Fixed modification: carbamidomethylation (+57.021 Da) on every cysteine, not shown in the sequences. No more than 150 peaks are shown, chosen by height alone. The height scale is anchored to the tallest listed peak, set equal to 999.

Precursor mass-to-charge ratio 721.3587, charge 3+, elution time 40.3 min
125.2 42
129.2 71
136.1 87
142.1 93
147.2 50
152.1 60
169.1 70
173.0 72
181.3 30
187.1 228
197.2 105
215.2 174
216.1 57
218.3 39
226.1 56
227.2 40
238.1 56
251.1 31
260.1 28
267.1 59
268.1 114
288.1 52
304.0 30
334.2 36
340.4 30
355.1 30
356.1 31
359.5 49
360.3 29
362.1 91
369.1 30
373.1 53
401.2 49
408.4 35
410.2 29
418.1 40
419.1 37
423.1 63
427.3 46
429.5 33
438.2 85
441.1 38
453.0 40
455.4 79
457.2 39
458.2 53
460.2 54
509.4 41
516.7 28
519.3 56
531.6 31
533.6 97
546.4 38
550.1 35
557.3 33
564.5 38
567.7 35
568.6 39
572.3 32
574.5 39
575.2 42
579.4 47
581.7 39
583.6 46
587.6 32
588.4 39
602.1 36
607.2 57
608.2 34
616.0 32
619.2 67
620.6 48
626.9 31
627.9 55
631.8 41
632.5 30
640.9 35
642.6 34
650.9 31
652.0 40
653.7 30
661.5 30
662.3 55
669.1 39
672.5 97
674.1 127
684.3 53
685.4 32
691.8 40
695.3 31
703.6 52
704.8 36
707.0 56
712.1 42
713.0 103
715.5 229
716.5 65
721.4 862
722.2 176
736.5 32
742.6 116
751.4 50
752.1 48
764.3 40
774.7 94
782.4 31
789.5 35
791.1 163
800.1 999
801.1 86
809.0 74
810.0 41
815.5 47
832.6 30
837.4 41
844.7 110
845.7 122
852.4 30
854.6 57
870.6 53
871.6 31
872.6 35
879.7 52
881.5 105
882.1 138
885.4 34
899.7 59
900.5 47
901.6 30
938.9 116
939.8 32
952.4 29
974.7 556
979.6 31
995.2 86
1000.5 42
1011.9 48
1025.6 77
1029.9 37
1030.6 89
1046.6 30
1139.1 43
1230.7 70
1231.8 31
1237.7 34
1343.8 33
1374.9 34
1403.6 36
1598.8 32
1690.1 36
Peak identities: 147.2 [y1]; 218.3 [y2]; 362.1 [y4]; 870.6 [y9]; 1230.7 [y13]; 1343.8 [y14]; 672.5 [y14 2+]; 800.1 [y17 2+]; 533.6 [y17 3+]; 881.5 [y18 2+]; 938.9 [y19 2+]; 974.7 [y20 2+]; 215.2 [b2]; 401.2 [b4]; 791.1 [y17-H2O 2+]; 197.2 [b2-H2O]; 268.1 [b3-H2O]; 187.1 [a2]; 742.6 [y8 or y16-H2O 2+]; 715.5 [precursor-H2O 3+]; 136.1 [imm Y]; 871.6 [y9 13C]; 1231.8 [y13 13C]
First choice: LTADYPASIGSSEKPAPDGSAK [high, 99%]
Mods: none | Formula: C93H148N24O35 | Error: +0.2 ppm | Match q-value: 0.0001 | Neutral mass: 2161.054 Da

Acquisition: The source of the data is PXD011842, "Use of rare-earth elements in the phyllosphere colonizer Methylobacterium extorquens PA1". The sample under study is from Methylorubrum extorquens PA1. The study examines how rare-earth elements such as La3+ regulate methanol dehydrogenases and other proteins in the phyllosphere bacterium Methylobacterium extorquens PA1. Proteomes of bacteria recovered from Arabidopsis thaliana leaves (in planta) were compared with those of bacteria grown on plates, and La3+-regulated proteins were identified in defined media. The sample: strain: PA1; material: bacterial cells; setting: in planta (Arabidopsis thaliana phyllosphere). Peptides were produced with trypsin as the protease. Acquisition details: instrument Orbitrap Fusion, fragmentation HCD. Low-resolution MS/MS; allow 0.5 m/z on fragment masses.